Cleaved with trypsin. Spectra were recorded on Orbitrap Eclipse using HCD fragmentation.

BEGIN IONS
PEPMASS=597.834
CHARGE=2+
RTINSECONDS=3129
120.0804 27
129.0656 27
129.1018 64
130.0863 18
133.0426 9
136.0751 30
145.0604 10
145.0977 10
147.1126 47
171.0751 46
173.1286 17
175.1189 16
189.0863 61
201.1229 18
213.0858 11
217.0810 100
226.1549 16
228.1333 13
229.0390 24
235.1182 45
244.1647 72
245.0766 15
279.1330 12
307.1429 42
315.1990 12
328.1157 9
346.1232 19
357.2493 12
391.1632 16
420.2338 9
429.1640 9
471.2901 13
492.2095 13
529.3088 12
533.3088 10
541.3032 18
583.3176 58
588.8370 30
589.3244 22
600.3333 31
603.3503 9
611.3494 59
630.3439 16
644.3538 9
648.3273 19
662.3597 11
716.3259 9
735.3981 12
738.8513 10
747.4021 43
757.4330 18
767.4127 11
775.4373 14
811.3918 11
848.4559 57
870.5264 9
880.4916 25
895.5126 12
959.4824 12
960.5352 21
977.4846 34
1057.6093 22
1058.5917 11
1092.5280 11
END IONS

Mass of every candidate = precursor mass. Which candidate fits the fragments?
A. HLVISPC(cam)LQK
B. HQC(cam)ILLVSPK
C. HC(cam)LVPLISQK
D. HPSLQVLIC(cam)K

The answer is D. The number of matched b and y ions is 3 for A, 4 for B, 3 for C and 9 for D.

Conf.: high, 99%
Explained peaks:
y1-H2O: 129.10
y1-NH3: 130.09
immonium C(cam): 133.04
y1: 147.11
b2: 235.12
y2: 307.14
y3: 420.23
y9²⁺: 529.31
y4: 533.31
prec-H2O²⁺: 588.84
prec-NH3²⁺: 589.32
b6-H2O: 644.35
b6: 662.36
b7-H2O: 757.43
b7: 775.44
b8-H2O: 870.53
y9: 1057.61
Probably co-isolated: TDETFENLPK (2+, m/z 597.29): b2 217.08, y2 244.16, b3 346.12, y3 357.25, y4 471.29, y5 600.33, y6 747.40